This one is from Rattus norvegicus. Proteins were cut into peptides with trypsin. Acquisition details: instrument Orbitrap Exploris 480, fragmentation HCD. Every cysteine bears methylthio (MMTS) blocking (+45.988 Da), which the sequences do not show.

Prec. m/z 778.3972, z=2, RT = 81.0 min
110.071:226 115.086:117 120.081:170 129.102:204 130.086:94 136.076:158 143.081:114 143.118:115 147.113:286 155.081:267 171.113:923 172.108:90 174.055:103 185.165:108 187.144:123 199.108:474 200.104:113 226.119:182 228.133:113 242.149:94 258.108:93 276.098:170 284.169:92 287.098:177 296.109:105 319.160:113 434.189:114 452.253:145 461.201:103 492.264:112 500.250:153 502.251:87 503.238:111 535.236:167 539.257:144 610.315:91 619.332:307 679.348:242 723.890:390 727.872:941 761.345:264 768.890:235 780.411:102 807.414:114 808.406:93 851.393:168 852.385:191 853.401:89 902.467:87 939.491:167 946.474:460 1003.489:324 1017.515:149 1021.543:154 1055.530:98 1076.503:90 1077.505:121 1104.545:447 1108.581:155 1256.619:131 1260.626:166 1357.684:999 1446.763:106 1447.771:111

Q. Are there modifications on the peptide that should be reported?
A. No reportable modification.

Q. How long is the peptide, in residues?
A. A total of 15 residues.

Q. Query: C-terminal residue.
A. K = lysine.

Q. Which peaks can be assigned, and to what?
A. 147.113: y1 | 296.109: y2 | 619.332: y5 | 946.474: y8 | 1017.515: y9 | 1104.545: y10 | 1260.626: y12 | 1357.684: y13 | 679.348: y13^2 | 727.872: y14^2 | 199.108: b2 | 452.253: b5 | 610.315: b7 | 808.406: b9 | 129.102: y1-18 | 130.086: y1-17 | 500.250: y9-18^2 | 171.113: a2 | 155.081: int. PG

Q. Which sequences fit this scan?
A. {"TPPGVSAPTEPLLCK": "99%"}